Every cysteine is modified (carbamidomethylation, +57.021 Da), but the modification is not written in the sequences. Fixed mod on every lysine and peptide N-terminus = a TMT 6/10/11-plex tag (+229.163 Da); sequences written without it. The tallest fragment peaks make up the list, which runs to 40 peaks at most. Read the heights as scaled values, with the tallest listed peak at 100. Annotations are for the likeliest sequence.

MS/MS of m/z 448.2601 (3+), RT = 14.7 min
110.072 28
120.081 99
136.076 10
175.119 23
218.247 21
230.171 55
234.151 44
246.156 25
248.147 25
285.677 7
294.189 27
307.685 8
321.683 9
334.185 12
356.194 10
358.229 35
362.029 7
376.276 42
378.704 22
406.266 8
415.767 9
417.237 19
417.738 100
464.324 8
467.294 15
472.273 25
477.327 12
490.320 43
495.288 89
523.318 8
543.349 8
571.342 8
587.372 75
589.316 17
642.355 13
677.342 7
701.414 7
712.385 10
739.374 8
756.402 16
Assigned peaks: {"120.081": "imm(F)", "495.288": "b2+", "587.372": "y3+", "230.171": "intact tag", "490.320": "y2+", "376.276": "y1+", "358.229": "b1+", "110.072": "imm(H)", "294.189": "y3++", "248.147": "b2++", "378.704": "b4++", "756.402": "b4+", "467.294": "a2+", "642.355": "b3+", "321.683": "b3++", "739.374": "b4-NH3+", "285.677": "y3-NH3++", "701.414": "y4+"}
Peptide candidates:
1) QHFNPNK (high, 99%)
Elemental formula: C55[13C]8H97N15[15N]2O15
Calculated monoisotopic mass: 1341.7559 Da
Precursor error: +1.9 ppm
Matched intensity: 61%
Species: Rattus norvegicus
Precursor neutral mass: 1341.758 Da
Residues whose order the peaks leave open: none

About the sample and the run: Sample origin: Rattus norvegicus. Adenohypophysis lysed in 8 M urea, reduced, alkylated, trypsin digested, TMT labelled, high-pH reverse-phase fractionated, IMAC phosphopeptide enrichment; EASY-nLC 1200 nanoLC coupled to Q Exactive HF-X, DDA, MaxQuant. Conditions of this sample: material: adenohypophysis; multiplexed conditions: negative control and GnRH (gonadorelin) treated. Proteolysis: trypsin. Acquired with HCD fragmentation.